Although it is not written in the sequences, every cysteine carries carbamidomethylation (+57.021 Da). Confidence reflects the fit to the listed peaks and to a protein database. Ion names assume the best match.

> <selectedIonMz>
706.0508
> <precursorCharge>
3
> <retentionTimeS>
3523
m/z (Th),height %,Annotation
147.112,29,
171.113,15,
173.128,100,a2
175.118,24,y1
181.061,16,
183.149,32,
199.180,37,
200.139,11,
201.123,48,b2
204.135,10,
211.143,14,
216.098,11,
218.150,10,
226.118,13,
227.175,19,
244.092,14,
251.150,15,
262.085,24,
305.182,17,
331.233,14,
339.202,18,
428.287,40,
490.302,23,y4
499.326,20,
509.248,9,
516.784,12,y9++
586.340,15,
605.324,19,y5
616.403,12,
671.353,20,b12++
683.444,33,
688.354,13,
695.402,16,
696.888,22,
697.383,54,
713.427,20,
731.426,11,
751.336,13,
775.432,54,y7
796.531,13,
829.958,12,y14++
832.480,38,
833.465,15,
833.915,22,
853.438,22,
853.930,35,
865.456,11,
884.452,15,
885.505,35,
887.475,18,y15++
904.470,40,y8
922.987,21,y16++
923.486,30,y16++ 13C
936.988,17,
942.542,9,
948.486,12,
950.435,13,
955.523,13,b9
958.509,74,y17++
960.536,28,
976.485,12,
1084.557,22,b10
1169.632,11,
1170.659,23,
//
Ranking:
  SLAADDRLIEKEGIDTLTR	good, 90%
Mods: none
Precursor mass error: +6.3 ppm
Share of listed intensity explained: 37%
Backbone bonds with an ion: 11 of 18
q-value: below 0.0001
Measured neutral mass: 2115.131 Da
Order not shown by the fragments: S1-L2, D6-I9, G13-I14, T16-T18
Apparently also in the isolation window: GDVNTQIALAPAIK [z=2] - 147.112 [y1], 331.233 [y3], 428.287 [y4], 499.326 [y5], 683.444 [y7], 796.531 [y8]

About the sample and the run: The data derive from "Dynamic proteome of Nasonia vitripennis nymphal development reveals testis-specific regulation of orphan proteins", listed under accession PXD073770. The material is from Nasonia vitripennis. Digestion enzyme: trypsin. Which instrument? Q Exactive HF.